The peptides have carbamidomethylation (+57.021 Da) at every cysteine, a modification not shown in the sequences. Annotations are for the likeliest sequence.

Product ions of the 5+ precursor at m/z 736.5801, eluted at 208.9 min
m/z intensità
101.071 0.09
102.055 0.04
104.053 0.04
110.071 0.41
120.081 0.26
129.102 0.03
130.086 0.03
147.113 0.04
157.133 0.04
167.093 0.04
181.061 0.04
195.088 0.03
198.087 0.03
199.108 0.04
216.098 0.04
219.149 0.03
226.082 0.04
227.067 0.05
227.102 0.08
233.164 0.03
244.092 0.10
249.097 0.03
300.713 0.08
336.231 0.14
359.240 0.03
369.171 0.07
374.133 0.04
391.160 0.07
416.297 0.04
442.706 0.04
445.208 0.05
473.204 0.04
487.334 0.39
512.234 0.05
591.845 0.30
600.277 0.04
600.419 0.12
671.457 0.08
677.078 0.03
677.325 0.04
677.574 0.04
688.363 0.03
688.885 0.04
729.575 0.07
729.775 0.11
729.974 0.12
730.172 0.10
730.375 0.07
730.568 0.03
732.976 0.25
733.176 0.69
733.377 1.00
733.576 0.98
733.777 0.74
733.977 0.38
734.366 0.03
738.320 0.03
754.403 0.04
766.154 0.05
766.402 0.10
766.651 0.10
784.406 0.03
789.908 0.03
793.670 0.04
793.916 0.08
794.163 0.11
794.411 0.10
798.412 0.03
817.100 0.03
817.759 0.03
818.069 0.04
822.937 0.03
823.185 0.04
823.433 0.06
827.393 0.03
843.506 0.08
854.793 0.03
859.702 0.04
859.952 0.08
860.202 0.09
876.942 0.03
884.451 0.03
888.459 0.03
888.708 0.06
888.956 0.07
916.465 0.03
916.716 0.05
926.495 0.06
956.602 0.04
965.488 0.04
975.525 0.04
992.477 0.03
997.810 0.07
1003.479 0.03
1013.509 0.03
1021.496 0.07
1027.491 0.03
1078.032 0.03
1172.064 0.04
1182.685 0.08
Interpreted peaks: 733.377 -> parent-NH3^5 isotope | 733.576 -> parent-NH3^5 2nd isotope | 733.777 -> parent-NH3^5 3rd isotope | 733.176 -> parent-NH3^5 | 110.071 -> immonium H | 487.334 -> y4 | 591.845 -> y11++ | 120.081 -> immonium F | 732.976 -> parent-H2O^5 | 336.231 -> y6++ | 600.419 -> y5 | 244.092 -> b2 | 101.071 -> a1 | 300.713 -> y5++ | 671.457 -> y6 | 1182.685 -> y11 | 843.506 -> y8 | 227.102 -> PE internal | 391.160 -> b3 | 369.171 -> b6-H2O++ | 926.495 -> y25+++ | 227.067 -> b2-NH3 | 512.234 -> PEIGD internal | 473.204 -> b4-NH3 | 147.113 -> y1 | 374.133 -> b3-NH3 | 688.885 -> y13++ | 167.093 -> GH-CO internal | 600.277 -> b5-H2O | 226.082 -> b2-H2O | 1172.064 -> b20-NH3++ | 102.055 -> immonium E | 216.098 -> a2 | 104.053 -> immonium M | 416.297 -> y3 | 199.108 -> PE-CO internal | 442.706 -> b7-H2O++ | 754.403 -> y14++ | 1013.509 -> b17-NH3++ | 1078.032 -> b18-NH3++ | 130.086 -> y1-NH3 | 738.320 -> b6-NH3 | 854.793 -> y23+++ | 817.100 -> y22+++ | 784.406 -> b13-NH3++ | 129.102 -> y1-H2O | 195.088 -> GH internal | 1003.479 -> b26+++
Proposed peptides: {"QDFVQHFSQIVRVLTEDEMGHPEIGDAIARLK": "very high"}
Modifications: none
Molecular formula: C162H256N46O50S
Theoretical neutral mass: 3677.8624 Da
Mass error: +0.5 ppm
Explained intensity: 70%
Species: Homo sapiens
Precursor neutral mass: 3677.864 Da
Residues the ladder does not order: Q1-D2, V4-F7, S8-Q9, V11-E18, G20-H21, P22-I24, G25-D26, R30-L31

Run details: Taxonomy: Homo sapiens. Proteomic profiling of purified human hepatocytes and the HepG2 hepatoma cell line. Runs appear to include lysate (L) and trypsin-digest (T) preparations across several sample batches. The sample: method: Q Exactive, LC-MS/MS. Peptides were generated by digestion with trypsin. The experiment used HCD for fragmentation.